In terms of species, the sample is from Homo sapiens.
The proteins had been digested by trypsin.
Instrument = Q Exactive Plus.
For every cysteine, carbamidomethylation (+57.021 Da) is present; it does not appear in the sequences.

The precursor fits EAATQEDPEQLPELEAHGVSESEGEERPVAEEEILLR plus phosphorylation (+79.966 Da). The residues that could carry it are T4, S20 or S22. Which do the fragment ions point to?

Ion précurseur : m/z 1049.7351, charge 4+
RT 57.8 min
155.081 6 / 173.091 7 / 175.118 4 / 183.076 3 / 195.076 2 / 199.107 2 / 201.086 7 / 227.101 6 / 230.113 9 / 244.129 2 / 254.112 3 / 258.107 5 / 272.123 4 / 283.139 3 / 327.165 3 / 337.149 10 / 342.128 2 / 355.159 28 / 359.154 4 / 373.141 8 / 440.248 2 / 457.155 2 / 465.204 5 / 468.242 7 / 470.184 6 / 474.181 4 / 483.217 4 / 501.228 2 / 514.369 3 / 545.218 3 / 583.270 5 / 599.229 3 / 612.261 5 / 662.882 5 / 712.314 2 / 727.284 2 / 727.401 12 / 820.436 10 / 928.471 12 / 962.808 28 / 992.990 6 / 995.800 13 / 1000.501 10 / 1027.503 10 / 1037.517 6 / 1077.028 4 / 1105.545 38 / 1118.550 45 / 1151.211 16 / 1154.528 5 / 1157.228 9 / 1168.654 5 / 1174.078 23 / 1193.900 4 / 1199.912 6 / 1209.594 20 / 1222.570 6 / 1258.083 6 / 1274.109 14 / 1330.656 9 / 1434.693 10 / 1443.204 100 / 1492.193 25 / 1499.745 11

It sits on S20: EAATQEDPEQLPELEAHGVS[Phospho]ESEGEERPVAEEEILLR. The modification must be on S20, not on S22, to fit y_16++ at 928.471 and y_17++ at 992.990. Putting the modification on S20 matches b_5 at 501.228, y_30+++ at 1151.211 and y_20++ at 1154.528; putting it on T4 does not.

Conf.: 98%
Identified fragments: 173.09: a_2, 175.12: y_1, 183.08: b_2-H2O, 199.11: internal-PE-CO, 201.09: b_2, 227.10: internal-PE, 230.11: internal-TQ, 244.13: a_3, 254.11: b_3-H2O, 258.11: internal-QE, 272.12: b_3, 342.13: internal-EDP, 355.16: b_4-H2O, 359.15: internal-TQE, 468.24: internal-PEQL, 470.18: internal-QEDP, 474.18: internal-TQED, 483.22: b_5-H2O, 501.23: b_5, 514.37: y_4, 612.26: b_6-H2O, 662.88: y_11++, 727.28: b_7-H2O, 727.40: y_12++, 820.44: y_14++, 928.47: y_16++, 992.99: y_17++, 1027.50: y_18-H3PO4++, 1077.03: y_19-H3PO4++, 1105.55: y_20-H3PO4++, 1151.21: y_30+++, 1154.53: y_20++, 1168.65: y_10, 1174.08: y_21-H3PO4++, 1209.59: y_22-H3PO4++, 1274.11: y_23-H3PO4++, 1330.66: y_24-H3PO4++